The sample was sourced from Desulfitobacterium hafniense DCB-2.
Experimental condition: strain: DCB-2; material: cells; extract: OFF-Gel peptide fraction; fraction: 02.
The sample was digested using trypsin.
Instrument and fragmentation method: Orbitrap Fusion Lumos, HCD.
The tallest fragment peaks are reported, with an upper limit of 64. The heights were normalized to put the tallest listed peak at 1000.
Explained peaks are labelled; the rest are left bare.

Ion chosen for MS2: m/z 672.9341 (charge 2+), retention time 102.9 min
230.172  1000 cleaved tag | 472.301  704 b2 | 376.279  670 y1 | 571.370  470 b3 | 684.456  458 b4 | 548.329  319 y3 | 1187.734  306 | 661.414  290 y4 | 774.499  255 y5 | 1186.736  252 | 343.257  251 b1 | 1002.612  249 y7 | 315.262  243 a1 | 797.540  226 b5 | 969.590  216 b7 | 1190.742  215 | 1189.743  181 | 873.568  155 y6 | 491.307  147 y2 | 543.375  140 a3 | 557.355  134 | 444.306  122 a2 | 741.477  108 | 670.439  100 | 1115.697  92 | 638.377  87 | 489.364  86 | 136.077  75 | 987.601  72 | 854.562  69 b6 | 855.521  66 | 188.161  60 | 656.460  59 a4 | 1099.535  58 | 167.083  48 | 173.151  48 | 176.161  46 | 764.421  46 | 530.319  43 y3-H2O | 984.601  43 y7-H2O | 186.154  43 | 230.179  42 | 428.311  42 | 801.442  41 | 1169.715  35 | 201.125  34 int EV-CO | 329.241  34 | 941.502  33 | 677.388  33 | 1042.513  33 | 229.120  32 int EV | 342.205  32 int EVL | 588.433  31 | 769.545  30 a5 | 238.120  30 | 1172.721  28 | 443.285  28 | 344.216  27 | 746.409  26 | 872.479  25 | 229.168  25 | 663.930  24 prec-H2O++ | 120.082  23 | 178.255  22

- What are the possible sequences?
  [+229.1629]-IEVLLGDK[+229.1629] [almost certain]

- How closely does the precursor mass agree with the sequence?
  The error is +7.9 ppm relative to the theoretical m/z of 672.9288.

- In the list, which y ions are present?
  y1, y2, y3, y4, y5, y6 and y7.

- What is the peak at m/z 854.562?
  m/z 854.562: b6, the first 6 residues (IEVLLG), charge 1+.

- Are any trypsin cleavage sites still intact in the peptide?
  It has none.